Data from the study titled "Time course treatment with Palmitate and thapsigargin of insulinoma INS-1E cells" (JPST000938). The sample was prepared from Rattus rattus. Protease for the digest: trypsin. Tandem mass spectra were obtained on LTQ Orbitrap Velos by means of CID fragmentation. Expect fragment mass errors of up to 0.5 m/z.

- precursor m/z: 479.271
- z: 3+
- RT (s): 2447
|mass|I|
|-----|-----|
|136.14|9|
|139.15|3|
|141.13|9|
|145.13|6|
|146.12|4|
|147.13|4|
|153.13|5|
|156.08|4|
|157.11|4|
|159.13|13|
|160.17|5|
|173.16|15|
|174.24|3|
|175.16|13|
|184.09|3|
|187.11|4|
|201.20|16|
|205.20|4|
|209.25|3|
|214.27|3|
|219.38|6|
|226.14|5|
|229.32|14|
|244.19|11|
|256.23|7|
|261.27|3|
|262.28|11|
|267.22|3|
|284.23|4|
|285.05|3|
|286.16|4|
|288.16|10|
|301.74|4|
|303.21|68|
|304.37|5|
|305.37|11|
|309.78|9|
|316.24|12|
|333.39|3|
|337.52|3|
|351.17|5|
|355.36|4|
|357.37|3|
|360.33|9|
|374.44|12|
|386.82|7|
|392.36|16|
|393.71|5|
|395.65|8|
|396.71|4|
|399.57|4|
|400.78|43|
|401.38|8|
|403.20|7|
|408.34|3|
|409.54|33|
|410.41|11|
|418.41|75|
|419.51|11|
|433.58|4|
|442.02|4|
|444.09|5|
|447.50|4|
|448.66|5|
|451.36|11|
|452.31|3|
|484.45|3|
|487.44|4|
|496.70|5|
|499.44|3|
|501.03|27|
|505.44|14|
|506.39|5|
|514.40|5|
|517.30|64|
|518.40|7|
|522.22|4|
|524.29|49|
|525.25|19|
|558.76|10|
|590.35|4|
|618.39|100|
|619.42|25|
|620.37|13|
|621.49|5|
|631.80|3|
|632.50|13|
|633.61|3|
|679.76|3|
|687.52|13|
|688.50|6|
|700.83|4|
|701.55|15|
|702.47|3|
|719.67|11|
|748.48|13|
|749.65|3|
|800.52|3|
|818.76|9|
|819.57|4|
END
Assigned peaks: y1 +R (175.16), y2 +Q (303.21), y4 +VD (517.30), y5 +T (618.39), y5++ (309.78), b3 +(+304.21)-LVD (632.50), b5++ +SV (409.54), b4-H2O (701.55), b5-H2O++ (400.78), b1 or y3 (418.41), b6-H2O++ or y8-H2O++ (451.36), b7-H2O++ or y9-H2O++ (501.03), y4 13C (518.40), y5 13C (619.42), b3 13C (633.61), b4-H2O 13C (702.47)
Proposed peptides: {"(+304.21)-LVDSVTVDQR": "99%"}
Molecular formula: C54[13C]7H106N17[15N]O21
Intensity explained: 46%
Precursor neutral mass: 1434.791 Da
Stretches of unproven order: L1-D3, S4-V5, V7-D8